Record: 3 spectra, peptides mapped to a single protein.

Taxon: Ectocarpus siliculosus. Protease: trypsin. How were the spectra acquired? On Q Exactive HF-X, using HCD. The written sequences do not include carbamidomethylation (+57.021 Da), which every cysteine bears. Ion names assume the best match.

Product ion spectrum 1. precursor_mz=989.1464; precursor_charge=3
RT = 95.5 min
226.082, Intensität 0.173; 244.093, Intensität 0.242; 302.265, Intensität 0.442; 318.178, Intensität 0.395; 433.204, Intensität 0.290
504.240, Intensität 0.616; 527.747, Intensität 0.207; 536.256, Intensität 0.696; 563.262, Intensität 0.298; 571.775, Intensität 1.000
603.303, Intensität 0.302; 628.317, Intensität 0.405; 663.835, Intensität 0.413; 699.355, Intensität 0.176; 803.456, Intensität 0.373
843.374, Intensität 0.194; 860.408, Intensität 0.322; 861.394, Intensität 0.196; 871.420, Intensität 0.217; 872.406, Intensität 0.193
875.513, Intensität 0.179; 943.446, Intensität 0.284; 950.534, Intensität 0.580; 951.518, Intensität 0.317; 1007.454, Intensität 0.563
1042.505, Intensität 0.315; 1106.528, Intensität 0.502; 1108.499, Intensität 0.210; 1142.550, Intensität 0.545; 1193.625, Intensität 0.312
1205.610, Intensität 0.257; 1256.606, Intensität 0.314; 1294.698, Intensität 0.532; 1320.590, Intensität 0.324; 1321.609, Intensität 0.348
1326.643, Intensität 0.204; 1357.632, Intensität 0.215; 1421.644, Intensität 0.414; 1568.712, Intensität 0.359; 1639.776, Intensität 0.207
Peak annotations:
318.18  y3 +GNK
433.20  y4 +D
504.24  y5 +A
603.30  y6 +V
860.41  y8 +QE
1007.45  y9 +M[Oxidation]
1106.53  y10 +V
1320.59  y12 +DV
1421.64  y13 +T
1568.71  y14 +F
1639.78  y15 +A
871.42  b8
536.26  b10^2+ +EA
1142.55  b11 +A
571.78  b11^2+
628.32  b12^2+ +L
1326.64  b13 +A
663.84  b13^2+
699.36  b14^2+ +A
843.37  y8-NH3
943.45  y9-CH4SO
1256.61  y12-CH4SO
527.75  b10-NH3^2+
563.26  b11-NH3^2+
872.41  b17-NH3^2+
244.09  internal ADG
Top candidate: SNLDKNQAEAALAAFTDVVM[Oxidation]QEVADGNK [0.99]

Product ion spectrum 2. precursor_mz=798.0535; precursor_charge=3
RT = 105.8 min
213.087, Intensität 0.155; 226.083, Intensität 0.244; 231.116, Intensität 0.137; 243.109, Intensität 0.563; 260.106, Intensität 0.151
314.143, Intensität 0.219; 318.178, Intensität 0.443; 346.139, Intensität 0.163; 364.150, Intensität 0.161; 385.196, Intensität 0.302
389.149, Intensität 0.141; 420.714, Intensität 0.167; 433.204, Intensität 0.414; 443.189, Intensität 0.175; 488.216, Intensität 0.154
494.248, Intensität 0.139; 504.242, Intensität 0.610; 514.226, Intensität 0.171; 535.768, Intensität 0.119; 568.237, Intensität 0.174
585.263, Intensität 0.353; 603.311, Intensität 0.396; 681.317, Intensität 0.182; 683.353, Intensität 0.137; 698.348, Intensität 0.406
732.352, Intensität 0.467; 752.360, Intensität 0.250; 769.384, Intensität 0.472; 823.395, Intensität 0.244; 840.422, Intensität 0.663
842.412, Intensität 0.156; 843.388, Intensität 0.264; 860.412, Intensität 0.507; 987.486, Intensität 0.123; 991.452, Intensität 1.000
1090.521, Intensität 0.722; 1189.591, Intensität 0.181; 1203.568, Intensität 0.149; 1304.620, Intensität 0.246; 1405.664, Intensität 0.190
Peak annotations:
318.18  y3 +GNK
433.20  y4 +D
504.24  y5 +A
603.31  y6 +V
732.35  y7 +E
860.41  y8 +Q
991.45  y9 +M
1090.52  y10 +V
1189.59  y11 +V
1304.62  y12 +D
1405.66  y13 +T
243.11  b2 +NQ
314.14  b3 +A
443.19  b4 +E
514.23  b5 +A
585.26  b6 +A
698.35  b7 +L
769.38  b8 +A
840.42  b9 +A
987.49  b10 +F
1203.57  b12 +TD
843.39  y8-NH3
226.08  b2-NH3
568.24  b6-NH3
681.32  b7-NH3
752.36  b8-NH3
823.40  b9-NH3
231.12  internal VM
260.11  internal MQ
346.14  internal FTD-H2O
364.15  internal FTD
389.15  internal MQE
488.22  internal VMQE
Top candidate: NQAEAALAAFTDVVMQEVADGNK [0.99]

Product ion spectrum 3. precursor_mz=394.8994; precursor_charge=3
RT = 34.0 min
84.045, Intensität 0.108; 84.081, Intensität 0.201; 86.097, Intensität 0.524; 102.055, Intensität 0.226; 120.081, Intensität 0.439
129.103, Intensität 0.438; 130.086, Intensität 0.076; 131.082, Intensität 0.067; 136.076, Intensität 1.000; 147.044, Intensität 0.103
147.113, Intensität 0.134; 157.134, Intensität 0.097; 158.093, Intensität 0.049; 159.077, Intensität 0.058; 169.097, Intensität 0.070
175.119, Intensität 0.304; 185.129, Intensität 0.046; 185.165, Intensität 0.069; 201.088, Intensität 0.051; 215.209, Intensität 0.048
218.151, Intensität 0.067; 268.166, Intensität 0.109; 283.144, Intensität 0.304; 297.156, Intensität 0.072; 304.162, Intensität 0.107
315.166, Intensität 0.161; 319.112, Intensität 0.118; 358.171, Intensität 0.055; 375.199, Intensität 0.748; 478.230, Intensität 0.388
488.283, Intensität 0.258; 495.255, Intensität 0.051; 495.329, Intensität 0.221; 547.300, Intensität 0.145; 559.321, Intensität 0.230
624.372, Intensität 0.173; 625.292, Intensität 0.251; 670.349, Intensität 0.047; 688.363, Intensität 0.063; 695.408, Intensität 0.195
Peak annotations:
175.12  y1 +R
304.16  y2 +E
375.20  y3 +A
488.28  y4 +I
559.32  y5 +A
688.36  y6 +E
495.33  b5
624.37  b6 +E
695.41  b7 +A
158.09  y1-NH3
358.17  y3-NH3
670.35  y6-H2O
268.17  internal PAV
84.05  imm(E-H2O)
84.08  imm(K-NH3)
86.10  imm(L/I)
102.06  imm(E)
Top candidate: KPAVVEAIAER [0.99]

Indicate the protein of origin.
DNA-binding protein HU (Esi_0076_0101, D8LST5).

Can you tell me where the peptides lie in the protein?
KPAVVEAIAER (69-79), SNLDKNQAEAALAAFTDVVMQEVADGNK (80-107), NQAEAALAAFTDVVMQEVADGNK (85-107).

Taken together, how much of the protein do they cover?
39 of 161 residues covered (24%).